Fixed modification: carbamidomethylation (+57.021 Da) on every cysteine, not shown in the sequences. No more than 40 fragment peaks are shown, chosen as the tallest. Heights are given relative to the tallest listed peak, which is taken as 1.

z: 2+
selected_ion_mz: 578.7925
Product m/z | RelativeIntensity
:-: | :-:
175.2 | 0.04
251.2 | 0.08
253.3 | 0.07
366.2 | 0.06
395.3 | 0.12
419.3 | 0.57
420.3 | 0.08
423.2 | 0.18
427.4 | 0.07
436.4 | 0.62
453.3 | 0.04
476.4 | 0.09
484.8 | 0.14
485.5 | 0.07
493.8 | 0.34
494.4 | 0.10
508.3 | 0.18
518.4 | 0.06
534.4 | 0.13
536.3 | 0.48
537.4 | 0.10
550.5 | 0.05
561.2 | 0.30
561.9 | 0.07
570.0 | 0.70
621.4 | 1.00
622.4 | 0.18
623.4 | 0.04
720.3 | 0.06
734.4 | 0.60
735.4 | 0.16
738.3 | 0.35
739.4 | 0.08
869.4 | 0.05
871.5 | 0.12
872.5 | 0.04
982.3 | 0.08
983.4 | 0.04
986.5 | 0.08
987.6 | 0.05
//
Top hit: GLDHLSDMLR
Assignment confidence: very strong, 99%
Next best: -
Molecular formula: C48H81N15O16S
Precursor error: -0.2 ppm
Matched intensity: 87%
Explained peaks:
175.2  y(1)
395.3  a(4)
419.3  y(3)
420.3  y(3) 13C
423.2  b(4)
427.4  y(7)-H2O²⁺
436.4  y(7)²⁺
484.8  y(8)-H2O²⁺
493.8  y(8)²⁺
508.3  a(5)
518.4  b(5)-H2O
534.4  y(4)
536.3  b(5)
537.4  b(5) 13C
550.5  y(9)²⁺
570.0  p-H2O²⁺
621.4  y(5)
622.4  y(5) 13C
623.4  b(6)
720.3  b(7)-H2O
734.4  y(6)
735.4  y(6) 13C
738.3  b(7)
739.4  b(7) 13C
869.4  b(8)
871.5  y(7)
872.5  y(7) 13C
986.5  y(8)
987.6  y(8) 13C

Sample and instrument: Source organism: Oryza sativa. Proteins were digested with trypsin. Spectra from LTQ Orbitrap. Fragment tolerance: 0.5 m/z.